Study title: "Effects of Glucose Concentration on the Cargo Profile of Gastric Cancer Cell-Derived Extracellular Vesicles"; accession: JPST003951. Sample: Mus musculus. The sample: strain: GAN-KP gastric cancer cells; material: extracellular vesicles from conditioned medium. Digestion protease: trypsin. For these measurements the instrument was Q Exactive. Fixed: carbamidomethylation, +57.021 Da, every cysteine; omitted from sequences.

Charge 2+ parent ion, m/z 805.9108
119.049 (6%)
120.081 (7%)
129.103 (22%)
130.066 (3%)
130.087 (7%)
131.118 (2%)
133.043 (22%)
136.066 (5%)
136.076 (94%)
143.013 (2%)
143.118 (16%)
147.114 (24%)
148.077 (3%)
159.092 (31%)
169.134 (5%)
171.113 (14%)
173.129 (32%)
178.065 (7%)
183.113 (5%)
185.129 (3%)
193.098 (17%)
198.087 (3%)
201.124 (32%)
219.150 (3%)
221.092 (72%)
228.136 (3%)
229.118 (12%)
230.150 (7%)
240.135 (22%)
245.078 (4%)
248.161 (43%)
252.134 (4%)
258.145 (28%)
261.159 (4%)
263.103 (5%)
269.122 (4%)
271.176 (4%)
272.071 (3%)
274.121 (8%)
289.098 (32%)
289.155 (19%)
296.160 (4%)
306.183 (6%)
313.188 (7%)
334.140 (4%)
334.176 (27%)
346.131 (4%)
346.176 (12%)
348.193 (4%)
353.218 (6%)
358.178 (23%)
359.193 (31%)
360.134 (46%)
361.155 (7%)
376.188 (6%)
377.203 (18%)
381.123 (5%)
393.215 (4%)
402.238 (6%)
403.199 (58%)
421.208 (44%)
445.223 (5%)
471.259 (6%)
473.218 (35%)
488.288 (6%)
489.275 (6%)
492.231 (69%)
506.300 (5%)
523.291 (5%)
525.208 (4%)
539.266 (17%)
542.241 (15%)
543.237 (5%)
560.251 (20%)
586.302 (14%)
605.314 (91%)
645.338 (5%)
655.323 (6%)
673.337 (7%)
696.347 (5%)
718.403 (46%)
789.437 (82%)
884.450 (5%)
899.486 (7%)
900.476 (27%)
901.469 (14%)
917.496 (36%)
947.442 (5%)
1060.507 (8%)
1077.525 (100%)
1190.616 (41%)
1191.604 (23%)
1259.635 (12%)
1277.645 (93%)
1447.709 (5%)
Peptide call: YGISLCQAILDETK (secure, 99%)
Elemental formula: C70H115N17O24S
Theoretical neutral mass: 1609.8022 Da
Error: +3.0 ppm
Intensity explained: 80%
Backbone bonds with an ion: 12 of 13
From protein: Annexin A1 (Anxa1, P10107)
Position in protein: 319-332
Stretches of unproven order: Y1-G2
Interpreted peaks:
y1 +K: 147.11
y2 +T: 248.16
y3 +E: 377.20
y4 +D: 492.23
y5 +L: 605.31
y6 +I: 718.40
y7 +A: 789.44
y8 +Q: 917.50
y9 +C: 1077.53
y9++: 539.27
y10 +L: 1190.62
y11 +S: 1277.65
b2 +YG: 221.09
b3 +I: 334.18
b4 +S: 421.21
y1-H2O: 129.10
y1-NH3: 130.09
y2-H2O: 230.15
y3-H2O: 359.19
y8-H2O: 899.49
y8-NH3: 900.48
y9-NH3: 1060.51
y11-H2O: 1259.64
b4-H2O: 403.20
a2: 193.10
a3: 306.18
a4: 393.22
int GI-CO: 143.12
int GI: 171.11
int IS-CO: 173.13
int IS-H2O: 183.11
int AI: 185.13
int IS: 201.12
int LD: 229.12
int GIS-H2O: 240.14
int DE: 245.08
int GIS: 258.15
int LC: 274.12
int CQ: 289.10
int QAI: 313.19
int CQA: 360.13
int SLC: 361.16
int LCQA: 473.22
immonium C(cam): 133.04
immonium Y: 136.08